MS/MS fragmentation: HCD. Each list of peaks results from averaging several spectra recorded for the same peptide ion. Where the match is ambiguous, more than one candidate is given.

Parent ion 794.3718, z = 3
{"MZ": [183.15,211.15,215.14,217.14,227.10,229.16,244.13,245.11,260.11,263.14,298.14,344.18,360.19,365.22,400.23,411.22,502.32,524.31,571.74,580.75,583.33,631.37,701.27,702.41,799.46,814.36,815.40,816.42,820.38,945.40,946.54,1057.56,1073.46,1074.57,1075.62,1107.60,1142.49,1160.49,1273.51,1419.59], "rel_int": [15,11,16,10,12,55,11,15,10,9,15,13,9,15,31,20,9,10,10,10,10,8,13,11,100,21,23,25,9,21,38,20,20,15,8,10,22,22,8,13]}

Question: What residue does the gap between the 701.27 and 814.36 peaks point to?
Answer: Subtraction gives 113.09, which matches the residue mass of leucine or isoleucine (L/I) (113.08).

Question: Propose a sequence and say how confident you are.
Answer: {"CSMIEHIMQSM(ox)QFPAELIEK": "99%"}

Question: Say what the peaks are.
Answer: 502.32 y4; 631.37 y5 +E; 702.41 y6 +A; 799.46 y7 +P; 400.23 y7^2+; 1074.57 y9 +QF; 701.27 b6; 814.36 b7 +I; 945.40 b8 +M; 1073.46 b9 +Q; 1160.49 b10 +S; 580.75 b10^2+; 1057.56 y9-NH3; 1142.49 b10-H2O; 571.74 b10-H2O^2+; 260.11 internal MQ; 298.14 internal PAE; 411.22 internal PAEL; 524.31 internal PAELI